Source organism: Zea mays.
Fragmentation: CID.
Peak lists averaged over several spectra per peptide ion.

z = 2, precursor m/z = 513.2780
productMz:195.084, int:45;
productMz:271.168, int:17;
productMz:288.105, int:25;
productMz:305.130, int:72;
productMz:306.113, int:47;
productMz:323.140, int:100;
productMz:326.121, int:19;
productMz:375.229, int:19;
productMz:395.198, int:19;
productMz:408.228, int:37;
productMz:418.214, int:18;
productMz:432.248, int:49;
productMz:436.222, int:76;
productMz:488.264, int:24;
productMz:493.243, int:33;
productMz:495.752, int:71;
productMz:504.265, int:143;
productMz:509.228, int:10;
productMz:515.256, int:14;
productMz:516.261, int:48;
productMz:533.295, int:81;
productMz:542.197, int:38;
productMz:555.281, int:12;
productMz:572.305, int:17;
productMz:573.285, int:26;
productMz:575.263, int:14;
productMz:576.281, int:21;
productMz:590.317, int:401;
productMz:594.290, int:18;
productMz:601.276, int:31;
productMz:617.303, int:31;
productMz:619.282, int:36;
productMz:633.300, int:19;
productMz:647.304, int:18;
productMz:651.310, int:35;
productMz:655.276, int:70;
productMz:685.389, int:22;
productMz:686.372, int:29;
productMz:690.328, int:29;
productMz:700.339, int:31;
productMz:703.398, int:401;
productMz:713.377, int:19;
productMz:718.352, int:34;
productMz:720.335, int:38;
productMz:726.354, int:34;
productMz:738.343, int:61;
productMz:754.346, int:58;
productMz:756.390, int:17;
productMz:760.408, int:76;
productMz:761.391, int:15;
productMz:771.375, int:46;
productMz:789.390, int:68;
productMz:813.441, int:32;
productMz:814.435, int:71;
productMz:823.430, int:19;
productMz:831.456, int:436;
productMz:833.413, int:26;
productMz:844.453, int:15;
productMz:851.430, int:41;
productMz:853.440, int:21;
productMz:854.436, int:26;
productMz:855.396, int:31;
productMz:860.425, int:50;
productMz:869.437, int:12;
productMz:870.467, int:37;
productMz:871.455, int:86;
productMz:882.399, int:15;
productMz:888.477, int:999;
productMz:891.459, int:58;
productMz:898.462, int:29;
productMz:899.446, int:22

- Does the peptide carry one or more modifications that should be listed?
  No, none to report.

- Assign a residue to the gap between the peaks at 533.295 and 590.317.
  The separation is 57.022, consistent with glycine (G) at residue mass 57.021.

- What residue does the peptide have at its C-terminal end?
  Arginine [R].

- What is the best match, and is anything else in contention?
  HGQLGTGSLR (0.99)

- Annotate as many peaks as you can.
  375.229	y3+
432.248	y4+
533.295	y5+
590.317	y6+
703.398	y7+
831.456	y8+
888.477	y9+
195.084	b2+
323.140	b3+
436.222	b4+
493.243	b5+
594.290	b6+
651.310	b7+
738.343	b8+
851.430	b9+
572.305	y6-H2O+
573.285	y6-NH3+
685.389	y7-H2O+
686.372	y7-NH3+
813.441	y8-H2O+
814.435	y8-NH3+
870.467	y9-H2O+
871.455	y9-NH3+
305.130	b3-H2O+
306.113	b3-NH3+
418.214	b4-H2O+
576.281	b6-H2O+
633.300	b7-H2O+
720.335	b8-H2O+
833.413	b9-H2O+
408.228	a4+
823.430	a9+
504.265	prec-H2O++

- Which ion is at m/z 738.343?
  m/z 738.343 is b8+: the first 8 residues (HGQLGTGS), charge 1+.

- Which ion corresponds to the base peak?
  Identity of m/z 888.477: y9+ - the last 9 residues (GQLGTGSLR), charge 1+.